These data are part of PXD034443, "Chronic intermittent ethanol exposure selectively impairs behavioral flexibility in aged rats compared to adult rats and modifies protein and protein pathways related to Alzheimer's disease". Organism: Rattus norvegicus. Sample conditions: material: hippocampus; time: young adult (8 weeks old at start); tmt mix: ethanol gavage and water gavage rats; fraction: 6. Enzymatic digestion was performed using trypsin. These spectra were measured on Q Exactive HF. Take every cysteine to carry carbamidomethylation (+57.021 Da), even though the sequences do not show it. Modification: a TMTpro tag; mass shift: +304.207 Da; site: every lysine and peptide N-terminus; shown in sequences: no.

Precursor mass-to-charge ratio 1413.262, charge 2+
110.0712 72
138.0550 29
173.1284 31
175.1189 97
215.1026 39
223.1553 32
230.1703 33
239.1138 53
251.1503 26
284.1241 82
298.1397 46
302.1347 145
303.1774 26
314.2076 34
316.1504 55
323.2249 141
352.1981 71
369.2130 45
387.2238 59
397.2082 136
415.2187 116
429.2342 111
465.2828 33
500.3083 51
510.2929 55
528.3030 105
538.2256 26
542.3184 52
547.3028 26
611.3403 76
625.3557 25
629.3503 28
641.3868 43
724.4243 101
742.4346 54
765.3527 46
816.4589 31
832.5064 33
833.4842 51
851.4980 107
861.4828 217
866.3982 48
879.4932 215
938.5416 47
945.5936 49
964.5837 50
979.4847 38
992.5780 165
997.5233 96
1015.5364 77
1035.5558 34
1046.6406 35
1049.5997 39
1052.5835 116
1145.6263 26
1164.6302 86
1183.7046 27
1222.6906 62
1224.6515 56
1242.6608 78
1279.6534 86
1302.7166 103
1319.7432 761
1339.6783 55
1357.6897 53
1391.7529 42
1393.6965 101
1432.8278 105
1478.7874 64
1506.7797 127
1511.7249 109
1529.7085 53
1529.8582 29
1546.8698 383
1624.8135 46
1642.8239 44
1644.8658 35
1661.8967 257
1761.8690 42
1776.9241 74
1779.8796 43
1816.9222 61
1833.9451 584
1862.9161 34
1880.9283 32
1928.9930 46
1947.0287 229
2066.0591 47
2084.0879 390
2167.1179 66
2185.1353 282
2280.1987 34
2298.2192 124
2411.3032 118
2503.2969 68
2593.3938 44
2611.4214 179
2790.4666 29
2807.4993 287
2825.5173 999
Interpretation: VDSILLTHIGDDNLPGINSMLQR (90%)
Calculated monoisotopic mass: 2824.5078 Da; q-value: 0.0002; From protein: Microtubule-associated protein 1B (Map1b, P15205); Position in protein: 304-326; Protein's organism: Rattus norvegicus; Precursor neutral mass: 2824.509 Da; Order not fixed by the main ion series: V1-L5, I9-D11, N13-L14, P15-S19, M20-L21
Assigned peaks:
110.0712	Imm-H
175.1189	y1
303.1774	y2
547.3028	y4
832.5064	b5
945.5936	b6
1015.5364	y9
1046.6406	b7
1183.7046	b8
1224.6515	y11-H2O
1242.6608	y11
1339.6783	y12-H2O
1357.6897	y12
1511.7249	y14-H2O
1624.8135	y15-H2O
1642.8239	y15
1761.8690	y16-H2O
1779.8796	y16
1862.9161	y17-H2O
1880.9283	y17
2825.5173	precursor